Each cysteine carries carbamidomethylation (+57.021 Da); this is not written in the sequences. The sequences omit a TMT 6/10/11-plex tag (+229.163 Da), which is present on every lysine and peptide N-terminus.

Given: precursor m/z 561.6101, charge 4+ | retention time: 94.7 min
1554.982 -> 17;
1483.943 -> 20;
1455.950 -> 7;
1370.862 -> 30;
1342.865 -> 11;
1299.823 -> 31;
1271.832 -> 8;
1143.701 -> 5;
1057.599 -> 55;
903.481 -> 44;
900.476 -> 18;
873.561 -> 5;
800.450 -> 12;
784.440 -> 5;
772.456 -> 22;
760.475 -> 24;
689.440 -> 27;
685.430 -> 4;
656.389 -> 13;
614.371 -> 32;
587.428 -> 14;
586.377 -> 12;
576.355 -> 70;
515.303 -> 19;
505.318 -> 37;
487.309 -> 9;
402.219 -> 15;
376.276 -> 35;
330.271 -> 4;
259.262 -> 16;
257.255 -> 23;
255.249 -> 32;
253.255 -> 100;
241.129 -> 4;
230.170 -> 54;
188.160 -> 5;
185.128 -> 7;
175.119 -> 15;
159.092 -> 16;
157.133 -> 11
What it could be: {"KPKEEAIALAEK": "99%"}
Modified residues: only the fixed ones; Intensity explained: 45%; Species: Mytilus galloprovincialis; Order not shown by the fragments: P2-E5
Peak assignments:
* 230.170 = intact tag
* 376.276 = y1+
* 487.309 = y2-H2O+
* 505.318 = y2+
* 576.355 = y3+
* 587.428 = b1+
* 689.440 = y4+
* 760.475 = y5+
* 784.440 = int(PKEEA)
* 873.561 = y6+
* 1271.832 = a5+
* 1299.823 = b5+
* 1342.865 = a6+
* 1370.862 = b6+
* 1455.950 = a7+
* 1483.943 = b7+
* 1554.982 = b8+

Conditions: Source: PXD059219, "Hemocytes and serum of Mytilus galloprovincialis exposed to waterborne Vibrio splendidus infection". Taxonomy: Mytilus galloprovincialis. Conditions of this sample: run type: fraction series; material: hemocytes; tmt mix: 5 control and 5 Vibrio splendidus infected pools; fraction: high pH fraction 6. The proteins had been digested by trypsin. Instrument of acquisition: LTQ Orbitrap Elite.